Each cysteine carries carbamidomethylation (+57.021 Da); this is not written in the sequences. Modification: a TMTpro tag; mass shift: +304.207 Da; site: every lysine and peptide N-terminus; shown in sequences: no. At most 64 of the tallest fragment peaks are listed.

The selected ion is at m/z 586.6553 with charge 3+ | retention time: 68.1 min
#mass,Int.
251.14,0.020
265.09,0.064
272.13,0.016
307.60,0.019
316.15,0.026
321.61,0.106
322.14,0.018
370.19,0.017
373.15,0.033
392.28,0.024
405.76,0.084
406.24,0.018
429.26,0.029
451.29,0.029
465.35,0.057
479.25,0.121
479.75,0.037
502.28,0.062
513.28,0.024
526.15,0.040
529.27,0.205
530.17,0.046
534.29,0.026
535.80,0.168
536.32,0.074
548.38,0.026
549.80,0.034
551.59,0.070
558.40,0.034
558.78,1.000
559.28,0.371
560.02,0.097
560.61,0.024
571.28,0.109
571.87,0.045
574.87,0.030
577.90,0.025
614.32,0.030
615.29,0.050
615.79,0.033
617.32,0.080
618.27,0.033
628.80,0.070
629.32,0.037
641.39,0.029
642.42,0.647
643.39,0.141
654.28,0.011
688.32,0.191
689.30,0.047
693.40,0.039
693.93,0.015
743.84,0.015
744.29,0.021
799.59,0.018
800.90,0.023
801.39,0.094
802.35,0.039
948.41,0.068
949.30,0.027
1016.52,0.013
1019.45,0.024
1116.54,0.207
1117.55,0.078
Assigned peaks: 272.13: y2, 373.15: y3, 502.28: y4, 617.32: y5, 688.32: y6, 801.39: y7, 948.41: y8, 1019.45: y9, 1116.54: y10, 558.78: y10(2+), 615.29: y11(2+), 392.28: b1, 529.27: b2, 642.42: b3, 321.61: b3(2+), 405.76: b5(2+), 479.25: b6(2+), 535.80: b7(2+), 571.28: b8(2+), 628.80: b9(2+), 693.40: b10(2+), 614.32: a3, 530.17: b2 iso1, 618.27: y5 iso1, 643.39: b3 iso1, 689.30: y6 iso1, 802.35: y7 iso1, 949.30: y8 iso1, 1117.55: y10 iso1
Call: SHIPAFLADETPR
Estimated confidence: 99%
Modified residues: only the fixed ones
Formula: C73[13C]7H125N19[15N]2O23
Calculated mass: 1756.9433 Da
Explained intensity: 72%
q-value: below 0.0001
Source protein: Coproheme decarboxylase (chdC, A0A291QIC1)
Order not fixed by the main ion series: P12-R13

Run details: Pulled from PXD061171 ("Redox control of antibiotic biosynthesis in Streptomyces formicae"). Sample source (organism): Streptomyces formicae. Recorded for this sample: material: whole-cell biomass; medium: SFM agar; time: 5 days growth. Peptides were produced with trypsin as the protease. Instrument: Orbitrap Eclipse (fragmentation by CID). MS2 resolution: low (0.5 m/z tolerance).